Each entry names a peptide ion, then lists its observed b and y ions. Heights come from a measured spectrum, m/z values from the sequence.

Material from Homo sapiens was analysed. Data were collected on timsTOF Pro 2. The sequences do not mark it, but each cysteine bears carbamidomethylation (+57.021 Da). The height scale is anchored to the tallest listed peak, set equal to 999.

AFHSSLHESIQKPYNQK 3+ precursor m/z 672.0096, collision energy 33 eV
275.171|284 y2
356.172|999 b3
389.216|500 y6++
390.693|500 b7++
443.204|726 b4
453.246|954 y7++
455.214|329 b8++
498.730|477 b9++
552.278|579 y4
617.825|307 y10++
619.302|556 b11++
643.320|534 b6
649.330|795 y5
686.354|272 y11++
777.425|511 y6
780.379|522 b7
829.928|284 y14++
898.458|136 y15++
905.484|250 y7
909.421|534 b8
996.453|136 b9
1018.568|590 y8
1105.600|148 y9
1109.537|136 b10
1237.596|125 b11

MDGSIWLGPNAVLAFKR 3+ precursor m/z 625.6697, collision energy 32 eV
247.075|137 b2
391.128|383 b4
521.319|329 y4
536.817|588 y10++
593.359|780 y11++
634.404|999 y5
733.472|643 y6
1015.605|506 y9
1072.626|137 y10

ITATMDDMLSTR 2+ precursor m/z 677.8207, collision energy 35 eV
276.167|278 y2
363.199|999 y3
476.283|289 y4
607.323|266 y5
722.350|611 y6
837.377|311 y7
879.359|466 b8
968.418|433 y8
1069.465|433 y9
1140.502|488 y10
1241.550|500 y11

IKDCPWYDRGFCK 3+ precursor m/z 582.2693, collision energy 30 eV
357.213|466 b3
511.233|493 y4
566.256|519 y8++
614.782|999 y9++
667.334|306 y5
694.797|866 y10++
752.311|346 y11++
782.361|333 y6
816.358|706 y12++
945.425|320 y7
1131.504|133 y8
1228.557|280 y9

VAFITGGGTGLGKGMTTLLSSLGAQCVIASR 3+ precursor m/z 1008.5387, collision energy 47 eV
318.181|142 b3
333.188|251 y3
431.265|135 b4
446.272|477 y4
481.248|174 y9++
532.313|412 b5
545.341|174 y5
581.306|142 y11++
589.334|348 b6
608.838|90 b14++
646.356|142 b7
674.358|168 b15++
703.377|77 b8
705.371|148 y6
775.406|258 b17++
804.425|367 b9
833.430|354 y7
838.954|77 y16++
861.446|219 b10
888.490|445 b19++
904.467|168 y8
904.474|142 y17++
932.006|438 b20++
961.488|999 y9
1025.543|64 y20++
1031.552|148 b12
1060.575|148 b23++
1074.572|303 y10
1159.647|155 b13
1161.604|174 y11
1216.668|148 b14
1246.652|161 y26++
1248.636|400 y12
1297.175|264 y27++
1347.709|142 b15
1353.718|90 y28++
1361.721|271 y13
1662.888|71 b18

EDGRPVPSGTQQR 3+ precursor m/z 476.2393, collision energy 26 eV
431.236|162 y3
458.199|135 b4
532.284|432 y4
555.252|149 b5
589.305|621 y5
591.821|500 y11++
626.799|500 b12++
649.334|702 y12++
654.321|999 b6
676.337|135 y6
773.390|135 y7

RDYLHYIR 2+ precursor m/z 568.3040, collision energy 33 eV
272.135|306 b2
288.203|317 y2
451.266|118 y3
548.283|540 b4
588.325|505 y4
685.342|999 b5
701.409|129 y5
848.405|317 b6
864.473|470 y6
961.489|329 b7
979.500|764 y7

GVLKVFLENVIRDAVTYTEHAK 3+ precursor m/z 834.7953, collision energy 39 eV
270.181|474 b3
355.209|999 y3
398.276|394 b4
425.209|313 y7++
484.251|101 y4
497.345|474 b5
500.795|313 b9++
585.299|232 y5
644.413|504 b6
684.922|121 b12++
702.367|212 y12++
742.435|212 b13++
748.362|444 y6
751.902|121 y13++
808.923|282 y14++
827.488|101 b15++
849.410|434 y7
878.012|272 b16++
886.540|131 b8
929.987|282 y16++
1003.521|535 y17++
1010.067|373 b18++
1053.055|596 y18++
1117.102|232 y19++
1134.543|151 y10
1143.118|121 b20++
1173.644|424 y20++
1483.863|101 b13
1616.839|111 y14

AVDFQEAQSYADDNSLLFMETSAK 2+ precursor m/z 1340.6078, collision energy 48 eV
406.230|169 y4
535.272|406 y5
666.313|169 y6
761.346|999 b7
813.381|356 y7
889.405|169 b8
926.465|169 y8
1139.500|898 b10
1210.537|372 b11
1355.651|372 y12
1470.678|390 y13
1541.715|186 y14
1641.666|677 b15

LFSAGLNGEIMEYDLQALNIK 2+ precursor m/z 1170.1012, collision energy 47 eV
260.197|159 y2
374.240|840 y3
487.324|793 y4
589.334|555 b6
686.420|777 y6
760.399|206 b8
799.504|159 y7
889.441|412 b9
914.531|159 y8
1002.525|999 b10
1133.566|317 b11
1206.636|904 y10
1262.609|365 b12
1337.677|793 y11
1450.761|174 y12
1636.825|159 y14

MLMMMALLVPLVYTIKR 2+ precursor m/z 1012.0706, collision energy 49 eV
245.132|735 b2
376.172|434 b3
638.253|471 b5
709.290|207 b6
822.374|999 b7
989.614|396 y8
1034.527|189 b9
1088.683|773 y9
1201.767|811 y10

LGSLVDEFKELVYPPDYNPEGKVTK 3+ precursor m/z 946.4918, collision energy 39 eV
258.145|156 b3
371.229|96 b4
436.745|295 y8++
470.297|504 b5
475.324|43 y4
518.277|152 y9++
559.790|252 b10++
585.324|243 b6
616.332|360 b11++
624.317|48 y11++
665.866|87 b12++
672.843|999 y12++
714.367|109 b7
754.375|382 y13++
758.441|100 y7
795.924|130 b14++
861.435|243 b8
924.973|169 y16++
989.020|100 y17++
989.530|187 b9
1118.573|48 b10
1127.076|239 y19++
1184.589|178 y20++
1231.657|43 b11
1234.123|217 y21++
1247.627|174 y11
1330.725|178 b12
1334.181|48 y23++
1344.679|200 y12
1493.789|109 b13
1507.743|113 y13

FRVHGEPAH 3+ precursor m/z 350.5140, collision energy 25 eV
227.108|369 y4++
227.114|619 y2
299.166|666 b5++
304.177|511 b2
324.148|262 y6++
324.167|369 y3
403.245|143 b3
540.304|345 b4
597.326|999 b5
726.368|523 b6